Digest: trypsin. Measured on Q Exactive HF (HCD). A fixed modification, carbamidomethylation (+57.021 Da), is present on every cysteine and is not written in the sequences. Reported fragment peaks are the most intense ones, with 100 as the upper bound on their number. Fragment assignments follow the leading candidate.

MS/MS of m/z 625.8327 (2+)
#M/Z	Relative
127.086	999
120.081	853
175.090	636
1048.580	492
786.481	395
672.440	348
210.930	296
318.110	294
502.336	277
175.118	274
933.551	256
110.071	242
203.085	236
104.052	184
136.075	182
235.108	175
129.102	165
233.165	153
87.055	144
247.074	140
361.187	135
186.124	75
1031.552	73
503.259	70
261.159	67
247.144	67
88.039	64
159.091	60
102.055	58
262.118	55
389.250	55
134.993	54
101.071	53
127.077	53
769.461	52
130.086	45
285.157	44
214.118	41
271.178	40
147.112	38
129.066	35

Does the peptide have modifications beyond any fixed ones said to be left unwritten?
Negative.

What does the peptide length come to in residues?
Number of residues: 11.

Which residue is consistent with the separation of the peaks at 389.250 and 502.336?
The observed gap, 113.086, agrees with the residue mass of leucine or isoleucine (L/I), 113.084.

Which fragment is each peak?
87.055,immonium N
88.039,immonium D
104.052,immonium M
120.081,immonium F
175.090,a2
175.118,y1
203.085,b2
247.074,internal-MD
262.118,internal-FN
271.178,y2-17
285.157,internal-NGI
318.110,b3
389.250,y3
502.336,y4
672.440,y6
769.461,y7-17
786.481,y7
933.551,y8
1031.552,y9-17
1048.580,y9

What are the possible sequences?
AMDFNGILTIR
P(correct): 99%
Could also be: nothing close

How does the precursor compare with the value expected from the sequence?
The calculated m/z is 625.8317, so the error is +1.6 ppm.

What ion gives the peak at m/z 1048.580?
That peak, m/z 1048.580, is y9: the last 9 residues (DFNGILTIR), charge 1+.